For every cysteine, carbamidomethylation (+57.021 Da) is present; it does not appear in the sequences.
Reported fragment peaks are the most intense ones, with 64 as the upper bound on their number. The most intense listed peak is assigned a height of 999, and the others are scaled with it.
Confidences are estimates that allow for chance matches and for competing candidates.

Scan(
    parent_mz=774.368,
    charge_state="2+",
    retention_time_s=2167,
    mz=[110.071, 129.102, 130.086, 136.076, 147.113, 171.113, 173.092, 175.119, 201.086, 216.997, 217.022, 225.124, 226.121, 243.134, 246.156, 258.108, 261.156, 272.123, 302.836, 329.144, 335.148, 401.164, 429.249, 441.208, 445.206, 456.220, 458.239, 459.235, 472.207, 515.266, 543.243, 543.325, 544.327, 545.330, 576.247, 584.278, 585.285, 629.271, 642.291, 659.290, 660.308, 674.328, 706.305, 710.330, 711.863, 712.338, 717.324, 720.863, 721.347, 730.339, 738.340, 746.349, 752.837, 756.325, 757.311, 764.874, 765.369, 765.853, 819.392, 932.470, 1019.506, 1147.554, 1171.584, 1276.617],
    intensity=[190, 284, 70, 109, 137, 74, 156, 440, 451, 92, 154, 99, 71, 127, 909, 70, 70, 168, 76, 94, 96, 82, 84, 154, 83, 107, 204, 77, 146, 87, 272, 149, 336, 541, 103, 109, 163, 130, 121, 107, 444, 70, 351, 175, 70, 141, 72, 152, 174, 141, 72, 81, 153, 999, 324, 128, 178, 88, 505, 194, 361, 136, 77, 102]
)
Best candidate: AEAEQSILYAHCR
Conf.: very high
Molecular formula: C65H102N20O22S | Calculated monoisotopic mass: 1546.7198 Da | Share of listed intensity explained: 36% | Cleavages seen: 11 of 12 | From protein: Zinc finger ZZ-type and EF-hand domain-containing protein 1 (Zzef1, Q5SSH7) | Organism: Mus musculus | Order not fixed by the main ion series: A1-E2
Labelled peaks: 110.07 Imm-H | 136.08 Imm-Y | 173.09 a2 | 175.12 y1 | 201.09 b2 | 272.12 b3 | 329.14 internal AEQ | 335.15 y2 | 401.16 b4 | 472.21 y3 | 543.24 y4 | 674.33 y11^2 | 706.31 y5 | 730.34 y12-17^2 | 765.37 precursor-18^2 | 765.85 precursor-17^2 | 819.39 y6 | 932.47 y7 | 1019.51 y8 | 1147.55 y9 | 1276.62 y10

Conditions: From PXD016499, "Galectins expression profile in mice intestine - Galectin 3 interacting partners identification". The origin of the sample is Mus musculus. Experimental condition: strain: C57BL/6; material: jejunum enterocytes. The protein sample was treated with trypsin for digestion. Acquired with HCD fragmentation.